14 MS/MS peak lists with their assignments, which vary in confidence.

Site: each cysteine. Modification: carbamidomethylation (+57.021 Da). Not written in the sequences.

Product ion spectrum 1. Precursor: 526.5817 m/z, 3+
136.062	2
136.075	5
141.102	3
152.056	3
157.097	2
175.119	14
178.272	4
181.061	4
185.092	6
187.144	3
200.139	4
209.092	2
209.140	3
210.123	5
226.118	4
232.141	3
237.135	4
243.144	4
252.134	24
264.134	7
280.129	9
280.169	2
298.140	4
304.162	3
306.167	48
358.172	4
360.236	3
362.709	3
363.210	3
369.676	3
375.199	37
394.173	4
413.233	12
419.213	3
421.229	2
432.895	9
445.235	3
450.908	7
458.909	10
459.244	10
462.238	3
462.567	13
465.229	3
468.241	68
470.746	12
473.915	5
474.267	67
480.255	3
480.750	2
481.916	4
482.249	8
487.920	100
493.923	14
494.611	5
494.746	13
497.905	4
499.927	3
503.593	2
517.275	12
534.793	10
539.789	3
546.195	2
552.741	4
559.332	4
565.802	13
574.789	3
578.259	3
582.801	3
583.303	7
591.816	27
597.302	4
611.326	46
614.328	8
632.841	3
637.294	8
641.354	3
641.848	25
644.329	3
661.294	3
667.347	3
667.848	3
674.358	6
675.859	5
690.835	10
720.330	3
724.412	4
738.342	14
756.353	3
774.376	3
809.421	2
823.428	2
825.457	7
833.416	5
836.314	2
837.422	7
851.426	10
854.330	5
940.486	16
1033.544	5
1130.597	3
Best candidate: (ac)-SS(ph)VNKDTIHVAER [highly likely]; (ac)-S(ph)SVNKDTIHVAER [less likely]
These differ only in where the modification sits.
Mods: acetylation on the N-terminus and phosphorylation on S2
Molecular formula: C62H105N20O26P
Error: -0.9 ppm
Share of listed intensity explained: 39%
Precursor neutral mass: 1576.723 Da
Order taken from the database: S1-S2
Fragment annotation (best match): 175.119 is y1, 298.140 is b3-H3PO4, 304.162 is y2, 306.167 is y5++, 358.172 is y3-NH3, 362.709 is y6++, 375.199 is y3, 413.233 is y7++, 470.746 is y8++, 474.267 is y4, 493.923 is p-H3PO4+++, 534.793 is y9++, 552.741 is b9++, 583.303 is y10-NH3++, 591.816 is y10++, 611.326 is y5, 632.841 is y11-NH3++, 641.354 is y11++, 675.859 is y12-H3PO4++, 724.412 is y6, 756.353 is b7-H3PO4, 825.457 is y7, 836.314 is b7-H2O, 854.330 is b7, 940.486 is y8

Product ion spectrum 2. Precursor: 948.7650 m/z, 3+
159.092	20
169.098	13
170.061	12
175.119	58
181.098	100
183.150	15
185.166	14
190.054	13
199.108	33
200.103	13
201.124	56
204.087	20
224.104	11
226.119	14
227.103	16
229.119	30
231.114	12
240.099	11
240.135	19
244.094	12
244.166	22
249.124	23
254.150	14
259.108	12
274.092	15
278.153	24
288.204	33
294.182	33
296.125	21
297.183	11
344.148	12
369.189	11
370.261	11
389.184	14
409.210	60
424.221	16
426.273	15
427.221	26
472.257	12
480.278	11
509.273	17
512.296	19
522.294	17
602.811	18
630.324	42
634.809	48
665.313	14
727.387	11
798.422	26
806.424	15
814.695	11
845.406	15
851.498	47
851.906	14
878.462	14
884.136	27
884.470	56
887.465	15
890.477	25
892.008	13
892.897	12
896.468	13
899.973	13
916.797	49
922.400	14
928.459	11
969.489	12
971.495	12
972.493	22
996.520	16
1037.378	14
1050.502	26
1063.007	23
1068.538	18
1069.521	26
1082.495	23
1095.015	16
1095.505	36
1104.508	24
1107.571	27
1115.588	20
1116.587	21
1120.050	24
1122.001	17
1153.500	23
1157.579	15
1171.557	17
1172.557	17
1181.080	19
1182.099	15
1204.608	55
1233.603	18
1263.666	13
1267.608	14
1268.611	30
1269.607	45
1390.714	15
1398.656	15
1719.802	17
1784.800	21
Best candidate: no confident match
Precursor neutral mass: 2843.273 Da

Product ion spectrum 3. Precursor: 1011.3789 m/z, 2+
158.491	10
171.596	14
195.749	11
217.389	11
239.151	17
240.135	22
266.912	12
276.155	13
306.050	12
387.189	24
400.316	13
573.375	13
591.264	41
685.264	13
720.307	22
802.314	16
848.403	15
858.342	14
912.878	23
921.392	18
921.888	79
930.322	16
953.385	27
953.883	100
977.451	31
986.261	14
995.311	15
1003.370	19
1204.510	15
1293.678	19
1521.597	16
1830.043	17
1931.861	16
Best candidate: no confident match
Precursor neutral mass: 2020.743 Da

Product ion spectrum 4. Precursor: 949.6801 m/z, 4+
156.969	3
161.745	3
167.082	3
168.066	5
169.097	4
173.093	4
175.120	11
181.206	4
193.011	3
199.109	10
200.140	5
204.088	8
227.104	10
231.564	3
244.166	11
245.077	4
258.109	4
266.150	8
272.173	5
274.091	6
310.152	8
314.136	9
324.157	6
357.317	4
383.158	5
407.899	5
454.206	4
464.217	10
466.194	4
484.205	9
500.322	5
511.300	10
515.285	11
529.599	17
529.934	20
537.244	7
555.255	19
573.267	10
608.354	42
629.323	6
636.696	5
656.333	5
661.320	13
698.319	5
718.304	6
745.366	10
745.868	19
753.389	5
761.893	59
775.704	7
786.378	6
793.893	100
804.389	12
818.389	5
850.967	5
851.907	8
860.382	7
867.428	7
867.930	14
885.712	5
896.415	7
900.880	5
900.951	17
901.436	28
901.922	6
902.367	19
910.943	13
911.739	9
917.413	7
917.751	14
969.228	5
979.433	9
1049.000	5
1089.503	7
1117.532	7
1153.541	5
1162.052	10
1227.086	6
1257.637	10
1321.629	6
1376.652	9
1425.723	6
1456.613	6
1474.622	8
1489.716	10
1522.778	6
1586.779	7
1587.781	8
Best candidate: none found
Precursor neutral mass: 3794.691 Da

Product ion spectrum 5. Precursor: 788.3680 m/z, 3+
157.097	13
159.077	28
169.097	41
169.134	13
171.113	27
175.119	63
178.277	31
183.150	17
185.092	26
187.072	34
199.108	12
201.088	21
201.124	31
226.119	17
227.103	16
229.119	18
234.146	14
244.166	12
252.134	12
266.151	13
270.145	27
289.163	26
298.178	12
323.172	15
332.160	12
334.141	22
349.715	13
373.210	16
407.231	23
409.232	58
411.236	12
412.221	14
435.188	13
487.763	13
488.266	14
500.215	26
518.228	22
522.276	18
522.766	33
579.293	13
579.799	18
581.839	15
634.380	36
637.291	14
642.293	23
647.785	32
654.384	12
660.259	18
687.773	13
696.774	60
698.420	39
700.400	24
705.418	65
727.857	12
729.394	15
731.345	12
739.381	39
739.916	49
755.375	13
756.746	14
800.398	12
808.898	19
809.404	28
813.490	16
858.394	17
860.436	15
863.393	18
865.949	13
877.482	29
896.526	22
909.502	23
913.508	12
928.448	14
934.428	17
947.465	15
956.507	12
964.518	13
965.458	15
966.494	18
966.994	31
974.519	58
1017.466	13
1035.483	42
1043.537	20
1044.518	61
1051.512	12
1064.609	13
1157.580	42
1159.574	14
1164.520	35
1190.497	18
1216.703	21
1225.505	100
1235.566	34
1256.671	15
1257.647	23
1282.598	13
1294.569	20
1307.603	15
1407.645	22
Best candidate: DAFTTICTVVNS(ph)PGDAPKPHR [almost certain]
Mods: phosphorylation on S12
Molecular formula: C98H156N29O35PS
Error: +1.9 ppm
Share of listed intensity explained: 29%
Precursor neutral mass: 2362.082 Da
Order taken from the database: D1-A2, T5-S12, P13-D15, P17-K18, P19-H20
Fragment annotation: 159.077 is a2, 175.119 is y1, 187.072 is b2, 334.141 is b3, 409.232 is y3, 412.221 is internal DAPK, 435.188 is b4, 487.763 is y9++, 488.266 is y9++ isotope, 518.228 is b5-H2O, 522.276 is y10-H3PO4++, 579.293 is y11-H3PO4++, 579.799 is y11-H3PO4++ isotope, 634.380 is y5, 705.418 is y6, 808.898 is y15-H3PO4++, 809.404 is y15-H3PO4++ isotope, 860.436 is y8-NH3, 956.507 is y9-H2O, 966.494 is y18-H3PO4++, 966.994 is y18-H3PO4++ isotope, 974.519 is y9, 1017.466 is b19-H2O++, 1043.537 is y10-H3PO4, 1157.580 is y11-H3PO4

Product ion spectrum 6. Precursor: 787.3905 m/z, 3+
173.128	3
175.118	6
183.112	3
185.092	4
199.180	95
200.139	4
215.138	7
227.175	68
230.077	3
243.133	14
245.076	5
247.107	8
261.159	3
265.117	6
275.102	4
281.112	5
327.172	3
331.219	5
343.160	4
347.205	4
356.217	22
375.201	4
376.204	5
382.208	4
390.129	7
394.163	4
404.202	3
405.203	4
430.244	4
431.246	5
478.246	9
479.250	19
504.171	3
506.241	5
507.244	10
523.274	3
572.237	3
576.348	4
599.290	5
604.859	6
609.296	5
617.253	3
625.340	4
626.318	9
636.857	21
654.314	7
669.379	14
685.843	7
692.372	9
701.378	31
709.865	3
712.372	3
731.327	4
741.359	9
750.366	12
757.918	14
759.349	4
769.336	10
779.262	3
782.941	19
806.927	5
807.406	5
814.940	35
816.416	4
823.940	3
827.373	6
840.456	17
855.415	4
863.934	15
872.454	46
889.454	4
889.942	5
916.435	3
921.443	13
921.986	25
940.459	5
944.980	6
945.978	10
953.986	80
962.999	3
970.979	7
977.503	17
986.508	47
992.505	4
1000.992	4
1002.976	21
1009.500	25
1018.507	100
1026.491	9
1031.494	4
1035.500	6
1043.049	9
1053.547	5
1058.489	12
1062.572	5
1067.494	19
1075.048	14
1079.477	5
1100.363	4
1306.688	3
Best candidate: LLEYDNIEGM(ox)ILLSELS(ph)RR [about even]; LLEYDNIEGM(ox)ILLS(ph)ELSRR [less likely]
These differ only in where the modification sits.
Precursor neutral mass: 2359.150 Da
Fragment annotation (best match): 175.118 is y1, 199.180 is a2, 215.138 is internal LE-CO, 227.175 is b2, 230.077 is internal DN, 243.133 is internal LE, 331.219 is y2, 343.160 is internal DNI, 356.217 is b3, 636.857 is y11-H3PO4++, 685.843 is y11++, 701.378 is y12-H3PO4++, 731.327 is b6-NH3, 741.359 is y12-H2O++, 750.366 is y12++, 757.918 is y13-H3PO4++, 814.940 is y14-H3PO4++, 827.373 is y6, 855.415 is y14-NH3++, 863.934 is y14++, 872.454 is y15-H3PO4++, 889.454 is y15-CH4SO++, 889.942 is y15-CH4SO++ isotope, 921.443 is y15++, 940.459 is y7, 953.986 is y16-H3PO4++, 970.979 is y16-CH4SO++, 1002.976 is y16++, 1018.507 is y17-H3PO4++, 1035.500 is y17-CH4SO++, 1053.547 is y8, 1058.489 is y17-H2O++, 1067.494 is y17++, 1075.048 is y18-H3PO4++, 1306.688 is y11-CH4SO

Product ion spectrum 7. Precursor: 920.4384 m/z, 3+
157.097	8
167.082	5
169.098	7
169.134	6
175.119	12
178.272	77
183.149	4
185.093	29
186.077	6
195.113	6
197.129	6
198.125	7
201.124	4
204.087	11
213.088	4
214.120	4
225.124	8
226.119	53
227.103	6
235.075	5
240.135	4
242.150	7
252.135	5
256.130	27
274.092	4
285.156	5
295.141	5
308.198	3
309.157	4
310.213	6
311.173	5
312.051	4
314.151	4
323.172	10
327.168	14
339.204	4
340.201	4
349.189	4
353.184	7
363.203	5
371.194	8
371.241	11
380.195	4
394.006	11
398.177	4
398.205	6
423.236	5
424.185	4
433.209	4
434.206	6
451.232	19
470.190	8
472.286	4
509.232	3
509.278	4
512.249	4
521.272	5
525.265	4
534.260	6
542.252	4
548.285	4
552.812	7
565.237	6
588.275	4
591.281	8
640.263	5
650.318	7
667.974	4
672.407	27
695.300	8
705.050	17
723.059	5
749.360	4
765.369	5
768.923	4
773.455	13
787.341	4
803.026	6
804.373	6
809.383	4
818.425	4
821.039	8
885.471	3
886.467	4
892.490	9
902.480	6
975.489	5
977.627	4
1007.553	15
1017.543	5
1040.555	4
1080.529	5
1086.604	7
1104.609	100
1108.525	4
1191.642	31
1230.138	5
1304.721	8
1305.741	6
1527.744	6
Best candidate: no peptide assigned
Precursor neutral mass: 2758.293 Da

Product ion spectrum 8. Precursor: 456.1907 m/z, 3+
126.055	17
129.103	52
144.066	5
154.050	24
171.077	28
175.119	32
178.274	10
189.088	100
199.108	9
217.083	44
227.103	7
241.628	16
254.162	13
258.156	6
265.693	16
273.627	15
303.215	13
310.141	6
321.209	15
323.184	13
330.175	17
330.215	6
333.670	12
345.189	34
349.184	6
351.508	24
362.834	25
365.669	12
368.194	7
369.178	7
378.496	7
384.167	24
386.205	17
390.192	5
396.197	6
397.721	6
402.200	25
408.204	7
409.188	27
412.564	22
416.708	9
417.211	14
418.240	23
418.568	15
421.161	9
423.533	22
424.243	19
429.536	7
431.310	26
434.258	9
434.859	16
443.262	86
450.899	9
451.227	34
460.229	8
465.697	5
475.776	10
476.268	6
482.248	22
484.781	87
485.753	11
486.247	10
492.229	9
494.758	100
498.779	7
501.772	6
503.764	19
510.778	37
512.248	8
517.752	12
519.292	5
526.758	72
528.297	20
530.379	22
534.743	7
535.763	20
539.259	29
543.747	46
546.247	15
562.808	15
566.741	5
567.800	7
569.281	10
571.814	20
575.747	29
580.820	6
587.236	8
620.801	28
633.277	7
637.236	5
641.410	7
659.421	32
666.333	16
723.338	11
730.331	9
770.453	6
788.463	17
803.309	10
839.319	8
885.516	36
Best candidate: SEPRS(ph)PSHSM(ox)R [almost certain]
Mods: phosphorylation on S5 and oxidation on M10
Molecular formula: C50H84N19O22PS
Error: +0.4 ppm
Share of listed intensity explained: 34%
Precursor neutral mass: 1365.550 Da
Order taken from the database: S1-E2, P3-S5, S9-M10
Fragment annotation: 175.119 is y1, 189.088 is a2, 217.083 is b2, 241.628 is y4-CH4SO++, 258.156 is y2-CH4SO, 273.627 is y4++, 333.670 is y6-CH4SO++, 345.189 is y3-CH4SO, 365.669 is y6++, 384.167 is y9+++, 409.188 is y3, 421.161 is internal PRS(ph), 423.533 is p-H3PO4+++, 434.859 is p-CH4SO+++, 482.248 is y4-CH4SO, 526.758 is y9-H3PO4++, 539.259 is b5-H3PO4, 543.747 is y9-CH4SO++, 546.247 is y4, 566.741 is y9-H2O++, 569.281 is y5-CH4SO, 575.747 is y9++, 633.277 is y5, 637.236 is b5, 666.333 is y6-CH4SO, 723.338 is b7-H3PO4, 730.331 is y6, 803.309 is b7-H2O

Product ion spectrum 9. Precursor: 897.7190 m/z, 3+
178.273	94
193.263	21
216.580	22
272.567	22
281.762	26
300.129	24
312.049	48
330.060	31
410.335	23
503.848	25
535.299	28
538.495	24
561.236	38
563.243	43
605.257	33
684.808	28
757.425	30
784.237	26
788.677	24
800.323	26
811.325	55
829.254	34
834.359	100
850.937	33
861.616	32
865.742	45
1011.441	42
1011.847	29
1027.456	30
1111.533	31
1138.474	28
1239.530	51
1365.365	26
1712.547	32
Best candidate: no peptide assigned
Precursor neutral mass: 2690.135 Da

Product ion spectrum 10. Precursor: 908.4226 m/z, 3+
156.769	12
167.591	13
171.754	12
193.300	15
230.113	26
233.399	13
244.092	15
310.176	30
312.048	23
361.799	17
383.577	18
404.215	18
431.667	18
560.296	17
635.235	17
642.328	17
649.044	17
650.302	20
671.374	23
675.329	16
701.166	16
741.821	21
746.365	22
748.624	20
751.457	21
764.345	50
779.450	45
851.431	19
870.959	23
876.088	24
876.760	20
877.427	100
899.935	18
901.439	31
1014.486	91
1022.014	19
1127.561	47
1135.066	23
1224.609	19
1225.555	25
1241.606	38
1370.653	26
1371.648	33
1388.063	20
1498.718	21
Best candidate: none found
Precursor neutral mass: 2722.246 Da

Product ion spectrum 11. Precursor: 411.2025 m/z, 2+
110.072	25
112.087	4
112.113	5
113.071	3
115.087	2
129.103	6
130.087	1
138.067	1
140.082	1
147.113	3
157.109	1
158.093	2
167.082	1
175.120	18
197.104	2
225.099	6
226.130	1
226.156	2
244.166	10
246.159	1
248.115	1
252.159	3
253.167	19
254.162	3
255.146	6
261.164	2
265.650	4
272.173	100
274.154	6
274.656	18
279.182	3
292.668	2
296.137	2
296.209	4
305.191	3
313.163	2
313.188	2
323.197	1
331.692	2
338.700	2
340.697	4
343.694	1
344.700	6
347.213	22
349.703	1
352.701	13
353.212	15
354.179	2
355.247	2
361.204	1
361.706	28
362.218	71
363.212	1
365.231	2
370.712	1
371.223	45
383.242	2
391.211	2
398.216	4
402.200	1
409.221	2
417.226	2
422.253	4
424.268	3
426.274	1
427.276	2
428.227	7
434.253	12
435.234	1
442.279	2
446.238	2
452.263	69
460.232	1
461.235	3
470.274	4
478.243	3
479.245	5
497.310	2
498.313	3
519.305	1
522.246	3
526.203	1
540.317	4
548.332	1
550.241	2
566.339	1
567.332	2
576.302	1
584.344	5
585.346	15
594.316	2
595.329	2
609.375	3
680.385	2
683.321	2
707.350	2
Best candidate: none found
Precursor neutral mass: 820.390 Da

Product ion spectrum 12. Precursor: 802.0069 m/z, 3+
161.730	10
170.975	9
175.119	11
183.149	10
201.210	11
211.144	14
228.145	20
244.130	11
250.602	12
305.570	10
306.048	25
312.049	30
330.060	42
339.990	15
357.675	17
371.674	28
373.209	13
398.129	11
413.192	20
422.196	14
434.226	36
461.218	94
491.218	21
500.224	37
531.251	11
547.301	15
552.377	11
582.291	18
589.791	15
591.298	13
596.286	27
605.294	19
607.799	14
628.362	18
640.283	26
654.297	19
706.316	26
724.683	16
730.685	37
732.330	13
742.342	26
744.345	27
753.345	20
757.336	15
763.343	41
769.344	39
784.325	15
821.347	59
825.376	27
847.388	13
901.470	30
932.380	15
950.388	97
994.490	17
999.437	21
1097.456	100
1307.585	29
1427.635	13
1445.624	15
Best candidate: RAS(ph)HPLTSS(ph)PLFEDSGTPCGK [more likely than not]; RAS(ph)HPLTS(ph)SPLFEDSGTPCGK [less likely]
These differ only in where the modification sits.
Precursor neutral mass: 2402.999 Da
Fragment annotation (best match): 183.149 is internal PL-CO, 211.144 is internal PL, 228.145 is b2, 371.674 is b6++, 373.209 is b7-H3PO4++, 413.192 is b7-H2O++, 422.196 is b7++, 434.226 is b4-H3PO4, 461.218 is y4, 500.224 is b9-H3PO4++, 605.294 is b11-H3PO4++, 706.316 is y7, 732.330 is y14-H3PO4++, 742.342 is b6, 769.344 is p-H3PO4+++, 821.347 is y8, 825.376 is b7-H2O, 932.380 is y9-H2O, 950.388 is y9, 999.437 is b9-H3PO4

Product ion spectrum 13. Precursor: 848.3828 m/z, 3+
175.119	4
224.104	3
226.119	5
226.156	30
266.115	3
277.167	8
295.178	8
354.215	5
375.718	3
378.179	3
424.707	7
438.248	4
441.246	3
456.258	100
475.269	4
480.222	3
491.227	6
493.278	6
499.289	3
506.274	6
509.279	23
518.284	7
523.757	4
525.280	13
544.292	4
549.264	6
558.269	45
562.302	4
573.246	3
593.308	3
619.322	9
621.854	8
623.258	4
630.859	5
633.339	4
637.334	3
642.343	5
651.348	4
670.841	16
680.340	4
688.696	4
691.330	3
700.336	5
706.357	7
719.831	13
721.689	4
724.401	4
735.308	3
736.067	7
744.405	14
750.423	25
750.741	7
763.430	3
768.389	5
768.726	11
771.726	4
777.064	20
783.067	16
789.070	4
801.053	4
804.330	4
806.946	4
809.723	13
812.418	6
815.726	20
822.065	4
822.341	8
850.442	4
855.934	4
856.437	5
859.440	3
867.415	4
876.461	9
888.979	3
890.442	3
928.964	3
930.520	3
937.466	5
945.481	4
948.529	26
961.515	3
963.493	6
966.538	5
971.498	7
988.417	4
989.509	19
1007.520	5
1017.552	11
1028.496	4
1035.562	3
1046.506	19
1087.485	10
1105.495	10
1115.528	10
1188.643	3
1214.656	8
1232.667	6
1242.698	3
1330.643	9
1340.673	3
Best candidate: unknown
Precursor neutral mass: 2542.127 Da

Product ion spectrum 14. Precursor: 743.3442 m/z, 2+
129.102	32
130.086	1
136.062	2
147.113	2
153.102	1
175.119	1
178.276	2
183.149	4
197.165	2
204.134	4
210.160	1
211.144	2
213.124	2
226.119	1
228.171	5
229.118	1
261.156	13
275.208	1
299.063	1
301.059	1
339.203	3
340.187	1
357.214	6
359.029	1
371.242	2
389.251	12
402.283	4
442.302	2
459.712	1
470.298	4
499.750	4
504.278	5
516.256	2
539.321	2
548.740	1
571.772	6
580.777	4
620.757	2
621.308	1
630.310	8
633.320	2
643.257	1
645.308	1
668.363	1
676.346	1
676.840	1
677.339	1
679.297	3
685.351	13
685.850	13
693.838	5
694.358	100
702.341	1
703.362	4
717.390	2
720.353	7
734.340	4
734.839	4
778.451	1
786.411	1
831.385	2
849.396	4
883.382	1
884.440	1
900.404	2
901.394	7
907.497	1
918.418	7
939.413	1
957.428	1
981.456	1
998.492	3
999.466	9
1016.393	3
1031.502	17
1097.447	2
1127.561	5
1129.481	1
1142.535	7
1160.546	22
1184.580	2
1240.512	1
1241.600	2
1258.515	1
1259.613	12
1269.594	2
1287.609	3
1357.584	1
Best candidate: KVKCPDSS(ph)NSGVK [about even]; KVKCPDS(ph)SNSGVK [about even]
These differ only in where the modification sits.
Precursor neutral mass: 1484.674 Da
Fragment annotation (best match): 129.102 is y1-H2O, 130.086 is y1-NH3, 147.113 is y1, 210.160 is b2-H2O, 211.144 is b2-NH3, 228.171 is b2, 504.278 is y5, 571.772 is b11-H3PO4++, 580.777 is y11-H3PO4++, 620.757 is b11++, 621.308 is b12-H3PO4++, 630.310 is y12-H3PO4++, 679.297 is y12++, 694.358 is p-H3PO4++, 734.340 is p-H2O++, 734.839 is p-H2O++ isotope, 884.440 is b8-H3PO4, 1142.535 is b11-H3PO4, 1160.546 is y11-H3PO4, 1240.512 is b11, 1241.600 is b12-H3PO4, 1258.515 is y11, 1259.613 is y12-H3PO4, 1357.584 is y12

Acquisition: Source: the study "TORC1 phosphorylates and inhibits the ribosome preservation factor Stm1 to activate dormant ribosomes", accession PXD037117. The study covers Saccharomyces cerevisiae and Homo sapiens. Instrument of acquisition: Orbitrap Fusion Lumos.